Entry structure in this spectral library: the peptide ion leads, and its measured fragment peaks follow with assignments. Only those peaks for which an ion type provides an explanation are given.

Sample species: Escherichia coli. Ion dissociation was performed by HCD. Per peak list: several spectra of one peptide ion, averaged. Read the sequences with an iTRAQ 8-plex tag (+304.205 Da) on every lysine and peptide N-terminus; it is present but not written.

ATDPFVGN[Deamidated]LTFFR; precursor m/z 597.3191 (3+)
157.099 7 int VG
158.094 7 y_1-17
175.120 27 y_1
217.136 19 int PF-28
245.130 8 int PF
249.125 6 int TF
305.165 13 y_2-17
305.210 11 whole tag
376.250 42 b_1
459.286 8 b_2-18
469.261 3 y_3
477.301 11 b_2
570.310 14 y_4
574.316 6 b_3-18
591.322 5 precursor-18^3
592.327 100 b_3
683.394 34 y_5
689.379 15 b_4
798.421 9 y_6
808.454 10 a_5
836.447 20 b_5
855.445 50 y_7
954.516 11 y_8
Match confidence: 0.99